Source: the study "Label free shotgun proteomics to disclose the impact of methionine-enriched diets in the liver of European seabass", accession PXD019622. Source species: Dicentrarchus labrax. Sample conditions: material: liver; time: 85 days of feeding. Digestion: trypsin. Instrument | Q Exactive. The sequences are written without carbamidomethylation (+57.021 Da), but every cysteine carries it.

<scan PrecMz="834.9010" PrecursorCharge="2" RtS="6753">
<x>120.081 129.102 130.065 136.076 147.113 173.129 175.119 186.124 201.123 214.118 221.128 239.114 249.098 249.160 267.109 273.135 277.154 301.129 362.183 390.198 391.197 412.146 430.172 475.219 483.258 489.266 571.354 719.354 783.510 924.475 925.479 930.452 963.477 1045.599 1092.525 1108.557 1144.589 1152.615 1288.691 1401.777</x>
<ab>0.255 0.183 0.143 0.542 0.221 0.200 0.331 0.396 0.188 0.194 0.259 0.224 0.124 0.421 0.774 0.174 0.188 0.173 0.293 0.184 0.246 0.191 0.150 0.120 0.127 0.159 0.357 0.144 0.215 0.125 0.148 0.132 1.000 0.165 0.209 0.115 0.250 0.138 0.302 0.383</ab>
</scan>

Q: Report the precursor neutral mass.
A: Neutral mass = 2 × (m/z − 1.00728) = 1667.787 Da.

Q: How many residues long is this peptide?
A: A total of 14 residues.

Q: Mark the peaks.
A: y1 = 147.113 | y4 = 390.198 | y5 = 489.266 | y7 = 719.354 | y9 = 963.477 | y10 = 1092.525 | b2 = 277.154 | b3 = 391.197 | y1-H2O = 129.102 | a2 = 249.160 | internal NWE = 430.172 | internal EPFT = 475.219 | imm F = 120.081 | imm Y = 136.076

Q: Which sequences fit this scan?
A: {"LYNWEPFTEVGADK": 0.99}